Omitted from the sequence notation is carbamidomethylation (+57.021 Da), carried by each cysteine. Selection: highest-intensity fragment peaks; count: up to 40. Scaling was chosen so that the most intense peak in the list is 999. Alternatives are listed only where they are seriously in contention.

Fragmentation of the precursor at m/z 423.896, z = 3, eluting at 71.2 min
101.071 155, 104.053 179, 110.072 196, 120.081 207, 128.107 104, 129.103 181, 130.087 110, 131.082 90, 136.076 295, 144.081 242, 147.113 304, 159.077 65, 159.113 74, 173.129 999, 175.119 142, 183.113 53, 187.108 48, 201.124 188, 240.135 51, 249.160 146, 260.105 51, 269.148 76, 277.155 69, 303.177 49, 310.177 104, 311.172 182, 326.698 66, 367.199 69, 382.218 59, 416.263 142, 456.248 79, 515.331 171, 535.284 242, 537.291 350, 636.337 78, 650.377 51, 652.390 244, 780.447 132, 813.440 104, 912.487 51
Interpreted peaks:
- 175.119: y1
- 303.177: y2
- 416.263: y3
- 515.331: y4
- 652.390: y5
- 326.698: y5^2
- 780.447: y6
- 456.248: y7^2
- 535.284: y9^2
- 201.124: b2
- 382.218: y6-NH3^2
- 183.113: b2-H2O
- 173.129: a2
- 131.082: int SA-CO
- 159.077: int SA
- 159.113: int VS-CO
- 187.108: int VS
- 260.105: int MQ
- 101.071: imm(Q)
- 104.053: imm(M)
- 110.072: imm(H)
Leading candidate: TVSAMQHVLQR (0.99)
PTMs: none
Chemical formula: C53H92N18O16S
Bond coverage: 8 of 10
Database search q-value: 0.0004
Measured neutral mass: 1268.666 Da

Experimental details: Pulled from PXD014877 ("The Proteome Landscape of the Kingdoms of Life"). The sample: organism: Gallus gallus; fraction: high-pH fraction 7. Enzyme: trypsin. Fragment spectra were generated by HCD and measured on Q Exactive.